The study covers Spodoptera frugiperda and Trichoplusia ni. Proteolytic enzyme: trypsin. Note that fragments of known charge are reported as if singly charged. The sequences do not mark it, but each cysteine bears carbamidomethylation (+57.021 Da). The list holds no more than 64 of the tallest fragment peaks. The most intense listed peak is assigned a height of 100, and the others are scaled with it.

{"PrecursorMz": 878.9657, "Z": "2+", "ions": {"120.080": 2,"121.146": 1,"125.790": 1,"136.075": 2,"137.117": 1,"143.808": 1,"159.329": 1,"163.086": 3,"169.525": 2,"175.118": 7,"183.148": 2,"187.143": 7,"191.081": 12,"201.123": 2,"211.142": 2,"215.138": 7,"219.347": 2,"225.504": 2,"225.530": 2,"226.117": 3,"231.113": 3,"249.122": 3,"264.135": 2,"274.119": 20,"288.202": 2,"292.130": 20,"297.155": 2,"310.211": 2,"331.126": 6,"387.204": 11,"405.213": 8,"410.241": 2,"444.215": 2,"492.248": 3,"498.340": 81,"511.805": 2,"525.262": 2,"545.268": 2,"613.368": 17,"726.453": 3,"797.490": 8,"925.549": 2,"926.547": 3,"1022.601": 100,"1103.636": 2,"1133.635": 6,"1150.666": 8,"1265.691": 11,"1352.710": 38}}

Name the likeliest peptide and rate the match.
1. (+43.01)-FTISDQPQAIDPLLR - 85%

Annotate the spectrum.
| m/z | ion |
|---|---|
| 120.080 | Imm-F |
| 163.086 | a1 |
| 175.118 | y1 |
| 187.143 | TI-CO internal |
| 191.081 | b1 |
| 201.123 | IS internal |
| 215.138 | TI internal |
| 226.117 | QP internal |
| 264.135 | a2 |
| 274.119 | b2-H2O |
| 288.202 | y2 |
| 292.130 | b2 |
| 297.155 | PQA internal |
| 331.126 | SDQ internal |
| 387.204 | b3-H2O |
| 405.213 | b3 |
| 410.241 | PQAI internal |
| 492.248 | b4 |
| 498.340 | y4 |
| 511.805 | y9(2+) |
| 613.368 | y5 |
| 726.453 | y6 |
| 797.490 | y7 |
| 925.549 | y8 |
| 926.547 | y8+i |
| 1022.601 | y9 |
| 1133.635 | y10-NH3 |
| 1150.666 | y10 |
| 1265.691 | y11 |
| 1352.710 | y12 |

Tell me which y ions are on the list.
y1, y2, y4, y5, y6, y7, y8, y9, y10, y11 and y12.

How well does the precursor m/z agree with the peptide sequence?
The error is +0.7 ppm relative to the theoretical m/z of 878.9651.

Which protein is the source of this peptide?
Cullin-associated NEDD8-dissociated protein 1 (LOC118274220, A0A2H1WDM1, Spodoptera frugiperda), residues 1012 to 1026 (not unique: other genes encoding it, 1).

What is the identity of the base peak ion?
m/z: 1022.601 | Ion: y9 | Description: the last 9 residues (PQAIDPLLR), charge 1+